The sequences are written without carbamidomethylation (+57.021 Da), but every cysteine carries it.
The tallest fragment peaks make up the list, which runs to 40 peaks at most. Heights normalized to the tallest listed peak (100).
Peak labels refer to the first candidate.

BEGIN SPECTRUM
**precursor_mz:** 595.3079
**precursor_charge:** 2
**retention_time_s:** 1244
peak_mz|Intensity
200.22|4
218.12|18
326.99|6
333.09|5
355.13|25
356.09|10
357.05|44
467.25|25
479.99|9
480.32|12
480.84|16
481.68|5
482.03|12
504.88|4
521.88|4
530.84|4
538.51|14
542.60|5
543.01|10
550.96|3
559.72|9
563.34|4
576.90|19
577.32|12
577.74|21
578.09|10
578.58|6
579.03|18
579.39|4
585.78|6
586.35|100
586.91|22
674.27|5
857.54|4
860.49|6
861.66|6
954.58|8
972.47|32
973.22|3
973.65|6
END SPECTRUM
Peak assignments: 218.12 y2, 333.09 y3, 674.27 y6, 860.49 y8, 480.32 y9^2+, 530.84 y10^2+, 857.54 b8, 972.47 b9, 200.22 y2-H2O, 954.58 b9-H2O, 586.35 precursor-H2O^2+
Suggested sequence: ETVGENKVDAK
Est. probability: 99%
Calculated monoisotopic mass: 1188.5986 Da | Cleavages seen: 6 of 10 | Neutral mass: 1188.601 Da

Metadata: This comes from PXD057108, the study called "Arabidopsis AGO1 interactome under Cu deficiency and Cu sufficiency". Derived from Arabidopsis thaliana. The sample: strain: Col-0; material: seedlings; time: 12 days growth; extract: Strep-Tactin affinity purification of TST-AGO1 complexes. Proteins were subjected to digestion with trypsin. The instrument in this experiment was Orbitrap Fusion; ions were fragmented by CID. MS2 resolution: low (0.5 m/z tolerance).